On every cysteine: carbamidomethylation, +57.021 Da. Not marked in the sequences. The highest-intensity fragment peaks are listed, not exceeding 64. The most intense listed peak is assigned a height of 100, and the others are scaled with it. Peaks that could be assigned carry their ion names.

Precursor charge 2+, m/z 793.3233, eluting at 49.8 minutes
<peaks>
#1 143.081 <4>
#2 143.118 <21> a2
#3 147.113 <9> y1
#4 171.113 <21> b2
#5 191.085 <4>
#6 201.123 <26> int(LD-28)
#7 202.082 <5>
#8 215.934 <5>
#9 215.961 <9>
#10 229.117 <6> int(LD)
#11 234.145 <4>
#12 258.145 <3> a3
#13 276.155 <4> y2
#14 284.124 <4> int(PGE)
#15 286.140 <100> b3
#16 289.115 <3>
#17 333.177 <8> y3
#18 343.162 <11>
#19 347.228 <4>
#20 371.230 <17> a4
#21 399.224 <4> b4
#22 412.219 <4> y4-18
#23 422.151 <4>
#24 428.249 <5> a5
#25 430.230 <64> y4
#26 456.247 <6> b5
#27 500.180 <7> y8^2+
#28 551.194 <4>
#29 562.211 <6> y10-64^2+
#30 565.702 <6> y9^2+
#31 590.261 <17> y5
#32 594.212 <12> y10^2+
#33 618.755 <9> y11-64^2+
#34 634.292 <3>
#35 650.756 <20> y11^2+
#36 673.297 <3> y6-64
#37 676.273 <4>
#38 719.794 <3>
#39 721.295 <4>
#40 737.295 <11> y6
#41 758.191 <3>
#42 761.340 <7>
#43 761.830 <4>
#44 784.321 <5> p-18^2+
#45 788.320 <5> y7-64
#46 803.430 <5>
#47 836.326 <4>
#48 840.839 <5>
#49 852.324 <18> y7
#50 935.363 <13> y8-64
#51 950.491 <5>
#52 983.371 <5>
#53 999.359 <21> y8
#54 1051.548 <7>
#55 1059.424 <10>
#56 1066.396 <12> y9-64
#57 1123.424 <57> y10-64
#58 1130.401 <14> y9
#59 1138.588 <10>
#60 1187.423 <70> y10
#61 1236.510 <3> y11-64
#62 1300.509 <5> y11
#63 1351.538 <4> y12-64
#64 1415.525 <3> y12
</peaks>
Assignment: GLDIGMM[Oxidation]DM[Oxidation]CPGEK
Estimated confidence: very likely, 85%
Alternative assignments: GLDIGM[Oxidation]MDM[Oxidation]CPGEK - long shot, 10%
Too few site-determining ions to place the modification firmly.
Modified residues: oxidation on M7 and oxidation on M9; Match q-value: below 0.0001; Measured neutral mass: 1584.632 Da; Residues whose order the peaks leave open: G1-L2

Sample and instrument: Organism of origin: Bos taurus. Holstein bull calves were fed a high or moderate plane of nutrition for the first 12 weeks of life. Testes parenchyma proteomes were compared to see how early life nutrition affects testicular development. Experimental condition: material: testes parenchyma. Enzyme used for proteolysis: trypsin. Fragmentation: HCD; instrument: Q Exactive.